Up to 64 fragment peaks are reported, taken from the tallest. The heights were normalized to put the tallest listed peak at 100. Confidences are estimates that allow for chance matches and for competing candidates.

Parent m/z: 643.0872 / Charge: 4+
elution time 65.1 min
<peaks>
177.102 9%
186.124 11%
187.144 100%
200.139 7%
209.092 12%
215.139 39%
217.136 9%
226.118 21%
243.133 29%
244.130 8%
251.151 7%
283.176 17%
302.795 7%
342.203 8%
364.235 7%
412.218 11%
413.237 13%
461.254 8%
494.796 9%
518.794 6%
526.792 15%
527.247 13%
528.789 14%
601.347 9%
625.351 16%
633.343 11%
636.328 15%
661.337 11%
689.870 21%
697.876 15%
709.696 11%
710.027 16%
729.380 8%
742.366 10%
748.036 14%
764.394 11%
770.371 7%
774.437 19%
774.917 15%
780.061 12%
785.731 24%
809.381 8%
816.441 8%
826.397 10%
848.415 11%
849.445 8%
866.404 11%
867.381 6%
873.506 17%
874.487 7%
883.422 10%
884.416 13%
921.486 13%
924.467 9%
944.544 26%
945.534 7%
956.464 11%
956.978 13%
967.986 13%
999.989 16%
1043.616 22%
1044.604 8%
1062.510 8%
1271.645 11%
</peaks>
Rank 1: TIIDKSSEM(+15.99)GIENVILGMPHRGR
P(correct): 60%
Not ruled out: TIIDKSSEMGIENVILGM(+15.99)PHRGR - 25%
These differ only in where the modification sits.
From protein: 2-oxoglutarate dehydrogenase-like, mitochondrial (Ogdhl, E9Q7L0); Neutral mass: 2568.320 Da
Labelled peaks, taking the likeliest candidate: 187.14 [a2], 215.14 [b2], 342.20 [internal IID], 518.79 [y9++], 625.35 [y11++], 689.87 [y12++], 709.70 [y19+++], 710.03 [y19+++ iso1], 748.04 [y20+++], 774.92 [y14++], 780.06 [b21+++], 785.73 [y21+++], 956.46 [y17++], 967.99 [y18-CH4SO++], 999.99 [y18++]

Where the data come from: The analysed material came from Mus musculus. Conditions of this sample: strain: NRAS-mutated mouse melanoma cells; material: cultured melanoma cells; medium: HAM F-12 with 10% fetal bovine serum; extract: anti-ARAF immunoprecipitation, on-bead tryptic digest. Peptides were produced with trypsin as the protease. How were the spectra acquired? On Q Exactive HF-X, using HCD.